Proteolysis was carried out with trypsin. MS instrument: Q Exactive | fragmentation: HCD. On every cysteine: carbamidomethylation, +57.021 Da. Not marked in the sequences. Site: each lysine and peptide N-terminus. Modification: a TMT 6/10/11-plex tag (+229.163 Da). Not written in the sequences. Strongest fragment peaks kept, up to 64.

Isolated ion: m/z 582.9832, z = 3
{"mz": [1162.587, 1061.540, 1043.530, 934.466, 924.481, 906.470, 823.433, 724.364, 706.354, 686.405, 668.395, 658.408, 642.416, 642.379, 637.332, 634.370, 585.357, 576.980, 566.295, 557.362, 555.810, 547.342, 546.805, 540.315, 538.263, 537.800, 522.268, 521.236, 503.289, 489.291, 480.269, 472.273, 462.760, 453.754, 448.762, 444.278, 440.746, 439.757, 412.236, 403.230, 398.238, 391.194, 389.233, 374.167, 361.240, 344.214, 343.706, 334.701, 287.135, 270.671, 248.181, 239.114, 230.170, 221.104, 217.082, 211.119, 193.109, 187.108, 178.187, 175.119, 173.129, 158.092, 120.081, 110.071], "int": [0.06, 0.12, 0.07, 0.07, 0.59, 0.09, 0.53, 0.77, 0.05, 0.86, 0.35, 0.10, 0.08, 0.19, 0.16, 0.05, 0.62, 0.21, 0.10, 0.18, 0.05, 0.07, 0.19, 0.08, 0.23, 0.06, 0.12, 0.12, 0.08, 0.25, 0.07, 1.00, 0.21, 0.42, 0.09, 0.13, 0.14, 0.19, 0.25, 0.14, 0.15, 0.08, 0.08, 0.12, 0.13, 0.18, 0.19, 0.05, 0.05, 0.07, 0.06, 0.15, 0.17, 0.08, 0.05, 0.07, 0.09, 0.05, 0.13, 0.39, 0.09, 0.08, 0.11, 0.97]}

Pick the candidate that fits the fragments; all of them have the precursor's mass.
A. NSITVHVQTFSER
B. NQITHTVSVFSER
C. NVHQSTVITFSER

NQITHTVSVFSER, listed as B. Ion types: b and y; matched: 4 for A, 16 for B and 4 for C.

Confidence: almost certain
Peaks accounted for:
- b2, 472.273
- H immonium, 110.071
- b4, 686.405
- y6, 724.364
- b3, 585.357
- y8, 924.481
- y7, 823.433
- b6-H2O²⁺, 453.754
- y1, 175.119
- b4-H2O, 668.395
- b5²⁺, 412.236
- y4, 538.263
- b6²⁺, 462.760
- p-H2O³⁺, 576.980
- b8-H2O²⁺, 546.805
- a3, 557.362
- b1, 344.214
- intact tag, 230.170
- y5, 637.332
- int(TH), 239.114
- b5-H2O²⁺, 403.230
- a2, 444.278
- y4-NH3, 521.236
- y9-H2O²⁺, 522.268
- y9, 1061.540
- y3-NH3, 374.167
- F immonium, 120.081
- a4, 658.408
- y8-H2O, 906.470
- int(TH-H2O), 221.104
- y3, 391.194
- b7-H2O²⁺, 503.289
- y1-NH3, 158.092
- y9-H2O, 1043.530
- int(TH-CO), 211.119
- y10, 1162.587
- b8²⁺, 555.810
- int(SE), 217.082
- int(VS), 187.108
- y2-NH3, 287.135
- y6-H2O, 706.354